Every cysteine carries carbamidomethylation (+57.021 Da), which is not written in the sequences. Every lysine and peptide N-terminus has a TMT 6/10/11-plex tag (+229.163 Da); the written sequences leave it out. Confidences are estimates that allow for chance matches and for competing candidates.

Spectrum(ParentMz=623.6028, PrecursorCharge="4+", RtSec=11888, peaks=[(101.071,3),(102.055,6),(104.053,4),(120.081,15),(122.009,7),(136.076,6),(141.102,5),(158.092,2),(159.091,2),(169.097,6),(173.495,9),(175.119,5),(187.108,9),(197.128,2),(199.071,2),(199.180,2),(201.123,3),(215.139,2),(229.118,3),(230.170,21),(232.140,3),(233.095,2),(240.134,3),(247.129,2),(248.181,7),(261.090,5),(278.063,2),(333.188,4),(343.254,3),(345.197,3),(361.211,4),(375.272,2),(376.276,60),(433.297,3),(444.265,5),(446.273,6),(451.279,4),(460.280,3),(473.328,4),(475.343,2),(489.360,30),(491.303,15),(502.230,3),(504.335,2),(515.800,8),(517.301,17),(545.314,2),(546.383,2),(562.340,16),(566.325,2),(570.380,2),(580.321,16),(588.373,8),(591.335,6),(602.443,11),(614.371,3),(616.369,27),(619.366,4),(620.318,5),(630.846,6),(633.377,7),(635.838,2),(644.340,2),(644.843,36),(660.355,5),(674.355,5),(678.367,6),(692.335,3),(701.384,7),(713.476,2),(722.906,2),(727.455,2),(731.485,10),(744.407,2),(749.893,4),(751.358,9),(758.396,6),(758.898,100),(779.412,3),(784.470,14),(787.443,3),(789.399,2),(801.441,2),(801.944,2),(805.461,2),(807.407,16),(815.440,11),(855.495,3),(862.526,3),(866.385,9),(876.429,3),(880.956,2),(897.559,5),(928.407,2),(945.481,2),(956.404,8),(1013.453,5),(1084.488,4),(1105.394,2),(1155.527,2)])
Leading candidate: KGAGEEEEIDIMELLK
P(correct): 0.99
Modifications: only the fixed ones; Theoretical neutral mass: 2490.3860 Da; Precursor mass error: -1.6 ppm; Bonds covered: 11 of 15; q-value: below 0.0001; Protein match: Titin (A0A480SN35); Protein positions: 4036-4051; Organism: Sus scrofa; Order not fixed by the main ion series: K1-E5
What each peak is:
ion	m/z
E immonium	102.055
M immonium	104.053
int. ID-CO	201.123
int. ID	229.118
cleaved tag	230.170
int. ME-CO	233.095
int. ME	261.090
y1	376.276
b5 2+	451.279
y2	489.360
b6 2+	515.800
b7 2+	580.321
y3	602.443
b8-H2O 2+	635.838
b8 2+	644.843
b9 2+	701.384
y4-H2O	713.476
y4	731.485
b10-H2O 2+	749.893
b10 2+	758.898
b11 2+	815.440
y5	862.526
b12 2+	880.956
b13 2+	945.481

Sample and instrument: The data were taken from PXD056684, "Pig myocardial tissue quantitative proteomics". The sample derives from Sus scrofa domesticus. Recorded for this sample: strain: Large White; material: myocardial tissue. Enzyme used for proteolysis: trypsin. Mass spectrometer: Orbitrap Fusion. Fragmentation method: HCD.